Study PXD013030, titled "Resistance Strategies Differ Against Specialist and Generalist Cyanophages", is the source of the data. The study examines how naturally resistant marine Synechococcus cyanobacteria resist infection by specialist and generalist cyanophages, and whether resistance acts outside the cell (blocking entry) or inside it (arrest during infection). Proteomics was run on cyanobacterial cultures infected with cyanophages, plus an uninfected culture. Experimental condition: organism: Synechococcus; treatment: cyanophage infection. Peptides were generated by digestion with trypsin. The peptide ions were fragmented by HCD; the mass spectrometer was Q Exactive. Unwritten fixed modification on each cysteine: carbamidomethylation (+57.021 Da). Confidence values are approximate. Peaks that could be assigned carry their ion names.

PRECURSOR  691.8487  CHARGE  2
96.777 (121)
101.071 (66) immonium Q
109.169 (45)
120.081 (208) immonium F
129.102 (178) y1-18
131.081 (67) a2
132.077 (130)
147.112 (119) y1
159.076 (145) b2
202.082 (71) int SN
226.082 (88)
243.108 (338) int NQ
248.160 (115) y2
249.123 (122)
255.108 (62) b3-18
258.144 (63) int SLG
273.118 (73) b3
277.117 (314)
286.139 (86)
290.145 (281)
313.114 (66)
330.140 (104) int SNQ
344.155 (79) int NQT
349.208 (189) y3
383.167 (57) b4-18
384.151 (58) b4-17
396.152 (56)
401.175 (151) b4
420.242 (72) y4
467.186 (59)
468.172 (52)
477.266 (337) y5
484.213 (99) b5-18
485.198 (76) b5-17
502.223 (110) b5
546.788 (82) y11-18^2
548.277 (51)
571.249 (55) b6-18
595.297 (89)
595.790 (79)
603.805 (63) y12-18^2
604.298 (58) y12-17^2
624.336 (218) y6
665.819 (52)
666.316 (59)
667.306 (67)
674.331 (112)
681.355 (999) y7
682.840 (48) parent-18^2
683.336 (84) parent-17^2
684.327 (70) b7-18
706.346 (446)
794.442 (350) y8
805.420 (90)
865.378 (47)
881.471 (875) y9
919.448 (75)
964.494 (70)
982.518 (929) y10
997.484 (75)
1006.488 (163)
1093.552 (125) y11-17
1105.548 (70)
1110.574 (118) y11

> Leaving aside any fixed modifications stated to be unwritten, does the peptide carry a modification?
Nope.

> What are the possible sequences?
ASNQTSLGFGATTK
Match probability: 0.99

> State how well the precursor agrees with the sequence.
The calculated m/z comes out at 691.8492, for an error of -0.7 ppm.

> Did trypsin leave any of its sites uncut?
Zero.